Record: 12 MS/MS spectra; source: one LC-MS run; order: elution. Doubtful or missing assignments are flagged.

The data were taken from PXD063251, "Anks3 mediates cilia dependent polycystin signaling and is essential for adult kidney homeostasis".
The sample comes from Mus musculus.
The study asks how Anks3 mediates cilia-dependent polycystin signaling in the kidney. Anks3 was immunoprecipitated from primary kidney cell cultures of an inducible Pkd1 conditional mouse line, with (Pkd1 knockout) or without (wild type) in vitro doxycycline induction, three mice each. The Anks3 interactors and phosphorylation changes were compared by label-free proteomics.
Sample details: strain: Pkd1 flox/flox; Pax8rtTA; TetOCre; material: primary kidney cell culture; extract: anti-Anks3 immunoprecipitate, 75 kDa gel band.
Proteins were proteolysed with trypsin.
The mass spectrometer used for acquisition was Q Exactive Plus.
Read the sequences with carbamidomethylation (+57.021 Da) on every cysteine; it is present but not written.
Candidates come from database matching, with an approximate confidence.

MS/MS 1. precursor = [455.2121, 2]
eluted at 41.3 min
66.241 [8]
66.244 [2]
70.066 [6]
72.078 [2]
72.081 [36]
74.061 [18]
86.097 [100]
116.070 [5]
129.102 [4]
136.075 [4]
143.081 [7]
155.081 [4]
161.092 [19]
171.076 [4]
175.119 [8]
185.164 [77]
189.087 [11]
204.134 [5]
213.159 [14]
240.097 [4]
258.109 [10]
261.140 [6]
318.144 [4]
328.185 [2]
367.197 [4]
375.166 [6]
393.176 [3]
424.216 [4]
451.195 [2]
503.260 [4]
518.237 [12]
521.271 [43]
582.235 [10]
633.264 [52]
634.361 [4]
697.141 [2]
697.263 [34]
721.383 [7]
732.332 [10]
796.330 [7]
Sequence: LVDMM(ox)ER [95%]
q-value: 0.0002
Annotation:
ion	m/z
immonium V	72.081
immonium L/I	86.097
y1	175.119
a2	185.164
b2	213.159
b3	328.185
y3	451.195
y4-64	518.237
y4	582.235
y5-64	633.264
y5	697.263
y6-64	732.332
y6	796.330
Probable second peptide in the scan: TSSLPGYGK (2+), giving b2 189.087, y2 204.134, y3 367.197, y4 424.216, y5 521.271, y7 721.383

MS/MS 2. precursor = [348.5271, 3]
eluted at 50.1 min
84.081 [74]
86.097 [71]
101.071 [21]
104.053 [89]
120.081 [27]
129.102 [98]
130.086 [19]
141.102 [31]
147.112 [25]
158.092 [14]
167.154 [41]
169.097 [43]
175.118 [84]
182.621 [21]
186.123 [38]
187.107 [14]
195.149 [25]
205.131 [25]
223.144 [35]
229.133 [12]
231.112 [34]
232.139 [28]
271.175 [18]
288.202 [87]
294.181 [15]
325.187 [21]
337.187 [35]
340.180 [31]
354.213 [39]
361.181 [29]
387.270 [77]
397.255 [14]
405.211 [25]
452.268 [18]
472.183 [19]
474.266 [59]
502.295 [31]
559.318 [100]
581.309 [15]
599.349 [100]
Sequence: GKPAMGDVLR [99%]
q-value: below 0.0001
Species: Mus musculus
Annotation:
ion	m/z
immonium K-17	84.081
immonium L/I	86.097
immonium M	104.053
y1-17	158.092
b2-17	169.097
y1	175.118
b2	186.123
y2-17	271.175
y2	288.202
b4-17	337.187
b4	354.213
y3	387.270
internal PAMGD	472.183
y4	502.295
y5	559.318

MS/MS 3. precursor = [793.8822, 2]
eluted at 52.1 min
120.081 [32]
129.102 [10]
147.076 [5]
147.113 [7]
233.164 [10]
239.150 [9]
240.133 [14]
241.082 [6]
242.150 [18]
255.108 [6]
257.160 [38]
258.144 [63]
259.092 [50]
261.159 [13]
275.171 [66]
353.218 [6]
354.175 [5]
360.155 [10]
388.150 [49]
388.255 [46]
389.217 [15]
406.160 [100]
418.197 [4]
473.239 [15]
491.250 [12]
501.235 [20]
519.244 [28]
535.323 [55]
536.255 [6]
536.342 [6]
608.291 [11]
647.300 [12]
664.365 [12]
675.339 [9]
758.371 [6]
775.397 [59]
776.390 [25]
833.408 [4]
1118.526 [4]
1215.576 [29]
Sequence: QGSVPGPMSAPASGSTR [90%]
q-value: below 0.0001
Species: Mus musculus
Annotation:
ion	m/z
b3-18	255.108
b4-18	354.175
y13^2	608.291
y7	675.339
y9	833.408
y12	1118.526
y13	1215.576

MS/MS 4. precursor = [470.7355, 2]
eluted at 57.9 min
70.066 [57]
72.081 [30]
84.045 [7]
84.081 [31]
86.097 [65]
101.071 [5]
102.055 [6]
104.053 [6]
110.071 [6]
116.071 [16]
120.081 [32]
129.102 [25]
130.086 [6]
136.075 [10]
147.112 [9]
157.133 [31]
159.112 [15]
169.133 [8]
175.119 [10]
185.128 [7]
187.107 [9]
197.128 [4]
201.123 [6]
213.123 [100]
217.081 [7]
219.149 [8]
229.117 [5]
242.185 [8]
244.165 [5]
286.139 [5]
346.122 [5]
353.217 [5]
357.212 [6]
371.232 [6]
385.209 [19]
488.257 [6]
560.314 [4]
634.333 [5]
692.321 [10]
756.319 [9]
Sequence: SVTDEPVPP [90%]
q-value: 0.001
Species: Mus musculus
Annotation:
ion	m/z
immonium P	70.066
immonium V	72.081
immonium E-18	84.045
immonium E	102.055
y1	116.071
a2	159.112
b2	187.107
y2	213.123
internal TDE	346.122

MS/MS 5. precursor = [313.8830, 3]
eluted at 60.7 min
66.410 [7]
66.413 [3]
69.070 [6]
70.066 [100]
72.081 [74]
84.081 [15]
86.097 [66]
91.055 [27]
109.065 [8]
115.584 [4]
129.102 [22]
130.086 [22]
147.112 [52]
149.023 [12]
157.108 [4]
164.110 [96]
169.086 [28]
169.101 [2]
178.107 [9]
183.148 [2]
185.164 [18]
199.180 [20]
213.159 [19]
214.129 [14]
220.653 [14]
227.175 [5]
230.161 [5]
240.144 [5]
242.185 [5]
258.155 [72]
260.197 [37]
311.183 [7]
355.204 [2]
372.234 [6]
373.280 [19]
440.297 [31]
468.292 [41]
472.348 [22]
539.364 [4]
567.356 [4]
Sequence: RTPIVIIK [99%]
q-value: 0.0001
Species: Mus musculus
Annotation:
ion	m/z
immonium P	70.066
immonium V	72.081
immonium K-17	84.081
immonium L/I	86.097
y1-18	129.102
y1-17	130.086
y1	147.112
b3-18^2	169.101
b3^2	178.107
internal IV-28	185.164
internal II-28	199.180
internal IV	213.159
internal II	227.175
a2	230.161
b2-18	240.144
y2-18	242.185
b2	258.155
y2	260.197
b3	355.204
y3	373.280
a4	440.297
b4	468.292
y4	472.348
a5	539.364
b5	567.356

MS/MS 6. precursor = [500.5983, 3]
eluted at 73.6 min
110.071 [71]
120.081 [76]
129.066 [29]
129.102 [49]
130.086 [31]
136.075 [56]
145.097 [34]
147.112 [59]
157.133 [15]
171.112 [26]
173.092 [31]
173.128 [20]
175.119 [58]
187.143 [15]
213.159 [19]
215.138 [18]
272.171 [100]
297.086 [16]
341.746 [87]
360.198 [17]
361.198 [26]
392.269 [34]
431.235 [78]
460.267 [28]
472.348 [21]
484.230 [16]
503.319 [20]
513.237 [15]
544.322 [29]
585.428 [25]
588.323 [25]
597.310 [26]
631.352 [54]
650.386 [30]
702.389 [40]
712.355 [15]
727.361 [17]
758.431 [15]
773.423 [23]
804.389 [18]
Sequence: TALGEPSAAASLAQGR [99%]
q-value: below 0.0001
Species: Mus musculus
Annotation:
ion	m/z
a2	145.097
b2	173.092
y1	175.119
y3	360.198
y4	431.235
y5	544.322
y6	631.352
y7	702.389
b8	727.361
y8	773.423

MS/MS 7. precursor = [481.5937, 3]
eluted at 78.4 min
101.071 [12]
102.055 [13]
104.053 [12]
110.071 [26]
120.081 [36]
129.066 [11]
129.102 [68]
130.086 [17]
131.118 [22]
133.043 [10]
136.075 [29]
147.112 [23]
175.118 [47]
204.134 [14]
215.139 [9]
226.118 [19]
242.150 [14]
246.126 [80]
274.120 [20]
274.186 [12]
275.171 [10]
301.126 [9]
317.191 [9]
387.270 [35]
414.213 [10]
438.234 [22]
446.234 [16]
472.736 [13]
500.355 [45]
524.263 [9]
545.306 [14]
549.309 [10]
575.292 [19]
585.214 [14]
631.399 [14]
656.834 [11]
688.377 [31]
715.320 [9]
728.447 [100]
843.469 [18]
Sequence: LQDDKDPMLIVR [99%]
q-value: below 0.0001
Species: Mus musculus
Annotation:
ion	m/z
immonium Q	101.071
immonium M	104.053
y1	175.118
b2	242.150
y2	274.186
y3	387.270
y4	500.355
y5	631.399
y11-17^2	656.834
b6	715.320
y6	728.447
y7	843.469

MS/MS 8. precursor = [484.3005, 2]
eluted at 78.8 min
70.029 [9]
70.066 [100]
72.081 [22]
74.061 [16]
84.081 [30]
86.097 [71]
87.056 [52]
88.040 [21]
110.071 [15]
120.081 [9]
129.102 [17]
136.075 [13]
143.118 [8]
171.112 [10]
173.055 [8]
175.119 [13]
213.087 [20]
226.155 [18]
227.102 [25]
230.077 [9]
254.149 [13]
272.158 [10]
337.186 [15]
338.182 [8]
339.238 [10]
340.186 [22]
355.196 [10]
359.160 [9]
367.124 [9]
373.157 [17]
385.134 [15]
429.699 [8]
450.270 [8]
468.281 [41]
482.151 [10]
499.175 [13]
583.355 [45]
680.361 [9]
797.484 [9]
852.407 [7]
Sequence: VATLPLPTR [90%]
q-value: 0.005
Species: Mus musculus
Annotation:
ion	m/z
immonium P	70.066
immonium V	72.081
immonium T	74.061
immonium L/I	86.097
a2	143.118
b2	171.112
y1	175.119
b3-18	254.149
b3	272.158
y5	583.355
y7	797.484

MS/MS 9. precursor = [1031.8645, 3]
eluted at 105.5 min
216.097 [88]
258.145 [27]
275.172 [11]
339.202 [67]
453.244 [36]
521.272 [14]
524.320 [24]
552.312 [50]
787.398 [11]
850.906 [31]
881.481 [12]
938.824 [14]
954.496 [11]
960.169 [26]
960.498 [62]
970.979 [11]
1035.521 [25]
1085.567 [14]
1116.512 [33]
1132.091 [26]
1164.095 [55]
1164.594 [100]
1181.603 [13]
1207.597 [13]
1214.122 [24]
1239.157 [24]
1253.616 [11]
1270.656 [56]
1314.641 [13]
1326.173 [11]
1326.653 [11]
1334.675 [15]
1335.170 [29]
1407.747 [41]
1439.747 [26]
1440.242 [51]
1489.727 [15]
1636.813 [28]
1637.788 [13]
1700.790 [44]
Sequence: SQPLQNVSAVLQKPNPLYHQNTDM(ox)VQK [90%]
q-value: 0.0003
Species: Mus musculus
Annotation:
ion	m/z
b2	216.097
y2-17	258.145
y2	275.172
internal QPL	339.202
internal PLQN	453.244
y4	521.272
internal PLQNV	552.312
y7-64	787.398
y14^2	850.906
y25^3	960.169
y25^3 13C	960.498
y17^2	1035.521
y9	1116.512
y20-64^2	1132.091
y20^2	1164.095
y20^2 13C	1164.594
y22^2	1270.656
y23-17^2	1326.173
y23^2	1334.675
y23^2 13C	1335.170
y25-64^2	1407.747
y25^2	1439.747
y25^2 13C	1440.242
y12	1489.727
y14-64	1636.813
y14	1700.790

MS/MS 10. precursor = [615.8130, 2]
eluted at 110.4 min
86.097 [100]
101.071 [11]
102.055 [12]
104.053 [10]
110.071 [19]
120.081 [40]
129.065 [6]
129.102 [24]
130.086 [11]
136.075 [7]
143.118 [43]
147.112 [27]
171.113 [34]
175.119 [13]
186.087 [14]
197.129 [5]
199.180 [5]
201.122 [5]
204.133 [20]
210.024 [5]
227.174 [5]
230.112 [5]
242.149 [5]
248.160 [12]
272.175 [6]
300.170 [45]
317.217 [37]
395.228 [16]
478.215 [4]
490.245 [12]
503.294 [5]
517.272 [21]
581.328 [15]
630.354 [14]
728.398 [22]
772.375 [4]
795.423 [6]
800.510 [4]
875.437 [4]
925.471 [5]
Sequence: GLANM(ox)FSVFTK [99%]
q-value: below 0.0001
Species: Mus musculus
Annotation:
ion	m/z
immonium L/I	86.097
immonium M	104.053
immonium F	120.081
y1-18	129.102
y1-17	130.086
a2	143.118
y1	147.112
b2	171.113
internal AN	186.087
b3	242.149
y2	248.160
y3	395.228
y5	581.328
y6	728.398
y7	875.437
y8-64	925.471

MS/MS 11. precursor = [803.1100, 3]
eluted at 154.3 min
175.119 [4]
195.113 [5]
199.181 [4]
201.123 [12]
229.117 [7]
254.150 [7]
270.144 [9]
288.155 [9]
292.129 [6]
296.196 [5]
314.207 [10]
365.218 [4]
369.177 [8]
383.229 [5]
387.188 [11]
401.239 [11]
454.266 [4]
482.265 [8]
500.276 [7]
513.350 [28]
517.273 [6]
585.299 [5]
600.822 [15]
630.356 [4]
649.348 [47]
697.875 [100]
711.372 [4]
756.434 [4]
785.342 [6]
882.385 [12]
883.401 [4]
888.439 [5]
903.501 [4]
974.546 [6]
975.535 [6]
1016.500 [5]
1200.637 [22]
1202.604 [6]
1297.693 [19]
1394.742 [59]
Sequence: GTLDLSTVLIPPPEAFQDIRPK [90%]
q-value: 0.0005
Species: Mus musculus
Annotation:
ion	m/z
internal PP	195.113
internal LS	201.123
internal LD	229.117
b3-18	254.150
internal STV-18	270.144
internal STV	288.155
internal TVL-18	296.196
internal TVL	314.207
b4-18	369.177
b4	387.188
internal LSTV	401.239
b5-18	482.265
b5	500.276
y4	513.350
y10^2	600.822
y11^2	649.348
y12^2	697.875
y6	756.434
y7	903.501
y8	974.546
y10	1200.637
y11	1297.693
y12	1394.742

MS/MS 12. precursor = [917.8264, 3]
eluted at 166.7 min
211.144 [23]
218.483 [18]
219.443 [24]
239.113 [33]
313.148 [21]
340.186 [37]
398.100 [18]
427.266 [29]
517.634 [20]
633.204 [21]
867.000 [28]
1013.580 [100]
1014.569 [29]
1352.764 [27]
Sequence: THPVPIGTPIPLEPLVALLGM(ox)PEEGSA [60%]
Annotation:
ion	m/z
internal PI	211.144
b2	239.113
internal PLE	340.186
b17^2	867.000
b10	1013.580
b13	1352.764